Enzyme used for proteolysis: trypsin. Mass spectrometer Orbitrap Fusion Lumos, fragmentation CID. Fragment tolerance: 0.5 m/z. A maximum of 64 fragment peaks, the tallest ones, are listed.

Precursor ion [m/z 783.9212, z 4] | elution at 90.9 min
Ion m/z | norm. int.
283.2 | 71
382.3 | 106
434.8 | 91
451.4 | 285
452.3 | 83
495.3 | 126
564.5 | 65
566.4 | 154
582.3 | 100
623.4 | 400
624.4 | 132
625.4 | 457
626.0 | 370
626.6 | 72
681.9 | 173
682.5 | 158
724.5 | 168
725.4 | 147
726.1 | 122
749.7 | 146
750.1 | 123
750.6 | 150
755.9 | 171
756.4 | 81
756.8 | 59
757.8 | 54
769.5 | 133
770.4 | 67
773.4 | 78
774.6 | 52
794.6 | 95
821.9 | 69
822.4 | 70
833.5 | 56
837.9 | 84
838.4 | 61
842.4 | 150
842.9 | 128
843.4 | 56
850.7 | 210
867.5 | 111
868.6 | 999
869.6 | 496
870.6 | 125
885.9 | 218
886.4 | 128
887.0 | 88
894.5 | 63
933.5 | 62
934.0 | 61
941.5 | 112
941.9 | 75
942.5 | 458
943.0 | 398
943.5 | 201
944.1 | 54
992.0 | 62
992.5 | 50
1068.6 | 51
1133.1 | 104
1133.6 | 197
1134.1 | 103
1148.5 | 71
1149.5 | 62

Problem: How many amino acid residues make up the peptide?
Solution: 25 residues in total.

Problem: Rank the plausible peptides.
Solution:
  [TMTpro]-FFVAVPGQVISPQSSSSGTDLTGDK[TMTpro] (prob. 99%)

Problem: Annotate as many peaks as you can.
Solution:
ion	m/z
y1	451.4
y2	566.4
y3	623.4
y3 isotope	624.4
b9^2	625.4
y4	724.5
b4	769.5
b4 isotope	770.4
y14-H2O^2	833.5
y14^2	842.4
b5	868.6
b5 isotope	869.6
y15^2	885.9
y16-H2O^2	933.5
y16^2	942.5
y17^2	992.0
y20^2	1133.1

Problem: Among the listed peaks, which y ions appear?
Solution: y1, y2, y3, y4, y14, y15, y16, y17 and y20.

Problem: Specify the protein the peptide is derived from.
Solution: C-Jun-amino-terminal kinase-interacting protein 4 (SPAG9, O60271), residues 1228 to 1252.